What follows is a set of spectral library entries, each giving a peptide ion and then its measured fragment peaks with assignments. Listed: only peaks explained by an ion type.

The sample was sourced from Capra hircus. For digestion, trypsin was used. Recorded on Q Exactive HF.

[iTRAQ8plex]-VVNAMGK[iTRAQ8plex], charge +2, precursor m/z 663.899
- [404.277,100%] <b1>
- [617.388,32%] <b3>
- [305.209,28%] <intact tag>
- [503.346,27%] <b2>
- [688.427,26%] <b4>
- [508.335,25%] <y2>
- [376.283,21%] <a1>
- [923.524,19%] <y6>
- [824.454,15%] <y5>
- [639.376,15%] <y3>
- [451.316,13%] <y1>
- [710.418,10%] <y4>
- [819.468,9%] <b5>
- [285.156,9%] <VNA internal>
- [660.435,8%] <a4>
- [104.053,6%] <imm(M)>
- [876.493,5%] <b6>
Confidence: high, 99%

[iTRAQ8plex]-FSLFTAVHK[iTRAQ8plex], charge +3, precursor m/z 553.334
- [110.071,100%] <imm(H)>
- [451.316,58%] <y1>
- [294.691,55%] <y2^2>
- [539.309,47%] <b2>
- [652.396,42%] <b3>
- [588.375,34%] <y2>
- [452.275,24%] <b1>
- [799.464,23%] <b4>
- [521.304,22%] <b2-H2O>
- [634.385,16%] <b3-H2O>
- [305.211,13%] <intact tag>
- [900.511,12%] <b5>
- [971.550,10%] <b6>
- [624.398,9%] <a3>
- [424.282,9%] <a1>
- [511.315,9%] <a2>
- [771.469,7%] <a4>
- [953.530,7%] <b6-H2O>
- [687.440,5%] <y3>
Confidence: high, 99%

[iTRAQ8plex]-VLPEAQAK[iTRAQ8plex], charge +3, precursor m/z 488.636
- [404.276,100%] <b1>
- [517.360,67%] <b2>
- [451.313,39%] <y1>
- [227.103,34%] <PE internal>
- [522.350,23%] <y2>
- [199.107,19%] <PE-CO internal>
- [305.208,17%] <intact tag>
- [743.457,16%] <b4>
- [101.071,15%] <imm(Q)>
- [376.283,12%] <a1>
- [200.103,9%] <AQ internal>
- [633.382,8%] <y3-NH3>
- [721.447,5%] <y4>
- [650.407,4%] <y3>
- [814.493,4%] <b5>
Confidence: high, 99%

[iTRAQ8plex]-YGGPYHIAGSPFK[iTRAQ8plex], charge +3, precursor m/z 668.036
- [110.071,100%] <imm(H)>
- [842.431,33%] <b5>
- [582.315,22%] <b3>
- [814.435,19%] <a5>
- [451.316,10%] <y1>
- [468.270,8%] <b1>
- [490.250,8%] <b6^2>
- [695.435,7%] <y3>
- [305.209,6%] <intact tag>
- [525.295,5%] <b2>
- [910.524,5%] <y6>
- [598.385,4%] <y2>
- [440.276,3%] <a1>
- [839.491,3%] <y5>
- [136.076,3%] <imm(Y)>
- [979.488,3%] <b6>
Confidence: high, 99%